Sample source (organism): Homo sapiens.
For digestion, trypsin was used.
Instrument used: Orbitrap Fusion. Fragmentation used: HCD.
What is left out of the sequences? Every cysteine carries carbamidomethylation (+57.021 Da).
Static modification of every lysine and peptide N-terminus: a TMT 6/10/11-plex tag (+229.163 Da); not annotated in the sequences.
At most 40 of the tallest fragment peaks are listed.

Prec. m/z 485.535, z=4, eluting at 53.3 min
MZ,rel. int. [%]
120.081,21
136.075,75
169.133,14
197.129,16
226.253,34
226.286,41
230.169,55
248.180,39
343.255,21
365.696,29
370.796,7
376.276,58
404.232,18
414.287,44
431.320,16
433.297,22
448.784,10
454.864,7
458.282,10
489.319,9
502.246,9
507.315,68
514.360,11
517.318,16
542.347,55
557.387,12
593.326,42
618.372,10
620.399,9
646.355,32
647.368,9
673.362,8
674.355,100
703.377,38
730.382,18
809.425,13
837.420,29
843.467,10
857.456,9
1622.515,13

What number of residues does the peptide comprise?
Residue count: 13.

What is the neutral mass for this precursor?
The value is 1938.111 Da, the product of (m/z − 1.00728) and 4.

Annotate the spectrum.
376.276 y1 +K | 433.297 y2 +G | 593.326 y3 +C | 730.382 y4 +H | 365.696 y4^2 | 843.467 y5 +L | 343.255 b1 +I | 414.287 b2 +A | 542.347 b3 +Q | 514.360 a3 | 230.169 whole tag

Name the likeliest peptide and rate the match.
  IAQLQEALLHCGK (firm, 99%)

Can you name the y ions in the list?
y1, y2, y3, y4 and y5.

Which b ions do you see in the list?
b1, b2 and b3.